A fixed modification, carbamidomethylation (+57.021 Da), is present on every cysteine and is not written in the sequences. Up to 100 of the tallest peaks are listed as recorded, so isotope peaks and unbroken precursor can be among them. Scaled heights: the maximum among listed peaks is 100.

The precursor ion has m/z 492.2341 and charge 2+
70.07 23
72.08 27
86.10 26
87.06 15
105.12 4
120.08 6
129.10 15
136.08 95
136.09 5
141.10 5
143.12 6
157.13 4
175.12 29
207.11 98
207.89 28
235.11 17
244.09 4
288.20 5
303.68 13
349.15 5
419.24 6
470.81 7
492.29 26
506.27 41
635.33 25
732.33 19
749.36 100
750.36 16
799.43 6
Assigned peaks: 175.12 y1 +R, 288.20 y2 +L, 419.24 y3 +M, 506.27 y4 +S, 749.36 y6 +NE, 235.11 b2 +AY, 349.15 b3 +N, 732.33 y6-NH3, 207.11 a2, 244.09 int NE, 86.10 Imm-L/I, 87.06 Imm-N, 136.08 Imm-Y, 750.36 y6 iso1
Assignment: AYNESMLR
Posterior probability: 0.99
PTMs: none | Error: -0.6 ppm | Matched intensity: 70% | Protein: Phosphoenolpyruvate carboxylase (ppc, A0A1B4L8Z1) | Measured neutral mass: 982.454 Da | Residues whose order the peaks leave open: A1-Y2

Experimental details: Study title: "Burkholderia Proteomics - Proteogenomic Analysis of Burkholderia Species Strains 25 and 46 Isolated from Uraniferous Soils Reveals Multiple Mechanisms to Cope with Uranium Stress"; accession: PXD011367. The sample was prepared from Burkholderia sp. H5.7(2011). Sample conditions: strain: SRS-46; genome: SAMN08567954; material: cells; treatment: uranyl nitrate; dose: 1000 µM uranium; time: 1 day; medium: 4 M medium with 0.04% yeast extract. Proteins were digested with trypsin. The peptides were measured on Q Exactive.